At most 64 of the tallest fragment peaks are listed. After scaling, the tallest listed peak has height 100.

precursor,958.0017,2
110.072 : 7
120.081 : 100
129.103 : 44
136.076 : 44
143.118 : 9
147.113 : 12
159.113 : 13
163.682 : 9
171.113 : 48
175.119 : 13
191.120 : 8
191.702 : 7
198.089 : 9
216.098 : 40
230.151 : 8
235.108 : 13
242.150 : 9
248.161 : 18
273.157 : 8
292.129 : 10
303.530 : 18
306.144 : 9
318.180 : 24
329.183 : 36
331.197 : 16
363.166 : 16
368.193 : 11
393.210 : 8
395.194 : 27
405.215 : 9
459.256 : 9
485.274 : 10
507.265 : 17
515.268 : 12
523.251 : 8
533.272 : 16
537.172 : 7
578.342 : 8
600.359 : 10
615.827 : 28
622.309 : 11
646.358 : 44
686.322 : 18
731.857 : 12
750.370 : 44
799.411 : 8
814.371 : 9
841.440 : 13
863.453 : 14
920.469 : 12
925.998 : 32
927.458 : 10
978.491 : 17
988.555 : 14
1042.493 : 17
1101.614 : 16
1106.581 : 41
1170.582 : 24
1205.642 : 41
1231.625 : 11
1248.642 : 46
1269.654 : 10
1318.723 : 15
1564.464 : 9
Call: VAFSQLVKDIQYQM[+15.9949]TK
Est. probability: 99%
Mods: oxidation on M14; Formula: C86H139N21O26S; Monoisotopic mass: 1913.9921 Da; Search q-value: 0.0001; Residues whose order the peaks leave open: V1-A2
Labelled peaks: 120.081 (imm F) | 171.113 (b2) | 136.076 (imm Y) | 129.103 (y1-H2O) | 646.358 (b6) | 1106.581 (y9-CH4SO) | 216.098 (internal-SQ) | 329.183 (internal-SQL) | 925.998 (precursor-CH4SO^2) | 395.194 (y3) | 318.180 (b3) | 1170.582 (y9) | 686.322 (y5) | 248.161 (y2) | 978.491 (y8-CH4SO) | 1042.493 (y8) | 363.166 (internal-FSQ) | 533.272 (b5) | 331.197 (y3-CH4SO) | 1101.614 (b10) | 988.555 (b9) | 235.108 (internal-FS) | 515.268 (b5-H2O) | 147.113 (y1) | 1269.654 (y10) | 292.129 (internal-QY) | 927.458 (y7) | 485.274 (internal-KDIQ) | 143.118 (a2) | 198.089 (internal-SQ-H2O) | 459.256 (y4-CH4SO) | 814.371 (y6) | 405.215 (b4) | 242.150 (internal-QL) | 306.144 (internal-AFS) | 523.251 (y4) | 230.151 (y2-H2O) | 799.411 (y13^2)

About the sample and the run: The biological source of the sample is Pyrococcus furiosus. Recorded for this sample: material: His-tag affinity eluate from cell lysate; genotype: His-tagged rpoD (RNA polymerase subunit D); treatment: pulldown bait: His-tagged RNA polymerase; time: 12 hours growth; medium: half-strength SME with yeast extract, peptone, pyruvate; setting: 95 °C, anaerobic. The digesting enzyme was trypsin. The measurements were made on Q Exactive HF.